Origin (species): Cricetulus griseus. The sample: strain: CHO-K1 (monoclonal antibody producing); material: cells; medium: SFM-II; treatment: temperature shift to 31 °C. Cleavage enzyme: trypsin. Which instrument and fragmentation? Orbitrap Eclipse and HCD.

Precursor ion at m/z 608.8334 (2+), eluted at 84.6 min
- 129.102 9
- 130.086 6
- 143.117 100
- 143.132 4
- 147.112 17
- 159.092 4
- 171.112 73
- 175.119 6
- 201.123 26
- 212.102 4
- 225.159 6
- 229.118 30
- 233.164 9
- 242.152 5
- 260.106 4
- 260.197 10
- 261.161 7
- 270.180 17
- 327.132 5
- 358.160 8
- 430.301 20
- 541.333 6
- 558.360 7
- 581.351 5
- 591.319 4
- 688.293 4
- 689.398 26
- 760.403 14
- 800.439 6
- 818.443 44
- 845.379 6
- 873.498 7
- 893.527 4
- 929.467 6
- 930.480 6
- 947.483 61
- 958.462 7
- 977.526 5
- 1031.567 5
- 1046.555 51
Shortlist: {"AVVEEMQGLLK": 0.99}
PTMs: none
Molecular formula: C53H93N13O17S
Monoisotopic mass: 1215.6533 Da
Share of listed intensity explained: 82%
Cleavages seen: 8 of 10
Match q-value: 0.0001
Order not fixed by the main ion series: A1-V2, G8-L9
What each peak is: 129.102 y1-H2O+ | 130.086 y1-NH3+ | 143.117 a2+ | 147.112 y1+ | 171.112 b2+ | 201.123 internal VE-CO | 229.118 internal VE | 260.106 internal MQ | 260.197 y2+ | 270.180 b3+ | 358.160 internal VEE | 430.301 y4+ | 541.333 y5-NH3+ | 558.360 y5+ | 689.398 y6+ | 800.439 y7-H2O+ | 818.443 y7+ | 929.467 y8-H2O+ | 947.483 y8+ | 1046.555 y9+